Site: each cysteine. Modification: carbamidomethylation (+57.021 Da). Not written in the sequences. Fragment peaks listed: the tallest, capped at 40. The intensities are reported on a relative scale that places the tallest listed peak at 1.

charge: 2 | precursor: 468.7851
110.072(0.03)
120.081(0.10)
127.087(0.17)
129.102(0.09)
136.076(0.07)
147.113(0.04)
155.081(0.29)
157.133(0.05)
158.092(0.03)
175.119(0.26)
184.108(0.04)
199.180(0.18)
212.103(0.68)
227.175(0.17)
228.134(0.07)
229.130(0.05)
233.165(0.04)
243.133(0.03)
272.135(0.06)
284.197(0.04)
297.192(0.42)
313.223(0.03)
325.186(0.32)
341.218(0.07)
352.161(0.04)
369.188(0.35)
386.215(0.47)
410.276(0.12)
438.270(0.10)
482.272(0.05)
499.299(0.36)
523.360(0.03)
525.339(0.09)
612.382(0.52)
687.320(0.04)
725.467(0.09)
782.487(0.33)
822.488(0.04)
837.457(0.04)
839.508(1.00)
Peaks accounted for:
175.119: y1
386.215: y3
499.299: y4
612.382: y5
725.467: y6
782.487: y7
839.508: y8
155.081: b2
212.103: b3
325.186: b4
438.270: b5
158.092: y1-NH3
272.135: y2-NH3
369.188: y3-NH3
482.272: y4-NH3
822.488: y8-NH3
127.087: a2
184.108: a3
297.192: a4
410.276: a5
199.180: LL-CO internal
227.175: LL internal
228.134: GGL internal
284.197: GLL internal
341.218: GGLL internal
Top candidate: PGGLLLPNR, high, 99%
Monoisotopic mass: 935.5553 Da
Mass error: +0.4 ppm
Bond coverage: 7 of 8
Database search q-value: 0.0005
Observed mass: 935.556 Da
Stretches of unproven order: P7-N8

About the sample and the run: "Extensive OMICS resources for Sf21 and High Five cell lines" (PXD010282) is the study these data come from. Species listed for the study: Spodoptera frugiperda and Trichoplusia ni. Sample conditions: strain: Sf21; material: cells; extract: tryptic peptides, high pH reversed-phase prefractionated; method: MaxQuant Andromeda peak list, HCD FTMS. Peptides were produced with trypsin as the protease. Note that fragments of known charge are reported as if singly charged.